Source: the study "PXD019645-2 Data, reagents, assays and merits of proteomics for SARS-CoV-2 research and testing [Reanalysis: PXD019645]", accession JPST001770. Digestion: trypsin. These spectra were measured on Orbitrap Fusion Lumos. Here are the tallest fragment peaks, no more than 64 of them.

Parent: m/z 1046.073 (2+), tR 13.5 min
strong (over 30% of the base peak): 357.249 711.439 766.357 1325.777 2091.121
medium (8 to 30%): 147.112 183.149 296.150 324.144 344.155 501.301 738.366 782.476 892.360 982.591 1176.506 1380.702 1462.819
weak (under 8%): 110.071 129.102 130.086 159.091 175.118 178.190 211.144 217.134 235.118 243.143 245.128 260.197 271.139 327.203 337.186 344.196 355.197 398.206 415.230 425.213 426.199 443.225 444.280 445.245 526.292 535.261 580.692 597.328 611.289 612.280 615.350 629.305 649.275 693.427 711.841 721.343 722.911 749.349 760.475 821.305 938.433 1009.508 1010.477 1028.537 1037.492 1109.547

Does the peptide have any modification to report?
None.

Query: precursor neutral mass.
With 1.00728 as the proton mass, (m/z − 1.00728) × 2 = 2090.131 Da.

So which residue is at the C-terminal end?
Lysine (K).

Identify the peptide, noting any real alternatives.
TANGVWHPFVTVAPLGSPLK
Chance of being right: 99%
Lower-ranked matches: none

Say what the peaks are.
- 2091.121: precursor
- 1325.777: y13
- 711.439: y7
- 766.357: b7
- 357.249: y3
- 782.476: y8
- 1380.702: b13
- 738.366: a7
- 324.144: int WH
- 183.149: int PL-CO
- 344.155: b4
- 296.150: int WH-CO
- 501.301: y5
- 147.112: y1
- 982.591: y10
- 159.091: immonium W
- 355.197: int PLGS
- 211.144: int PL
- 110.071: immonium H
- 235.118: int HP
- 415.230: a5
- 611.289: b6-H2O
- 443.225: b5
- 444.280: y4
- 260.197: y2
- 629.305: b6
- 245.128: int PF
- 129.102: y1-H2O
- 344.196: int PFV
- 271.139: int NGV
- 425.213: b5-H2O
- 693.427: y7-H2O
- 615.350: int PFVTVA
- 1010.477: b9
- 130.086: y1-NH3
- 1109.547: b10
- 722.911: y14-H2O 2+
- 612.280: b6-NH3
- 426.199: b5-NH3
- 445.245: int PFVT
- 217.134: int PF-CO

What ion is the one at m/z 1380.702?
Ion b13 is the peak at m/z 1380.702: the first 13 residues (TANGVWHPFVTVA), charge 1+.

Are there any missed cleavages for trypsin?
None were missed.

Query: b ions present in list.
b4, b5, b6, b7, b9, b10 and b13.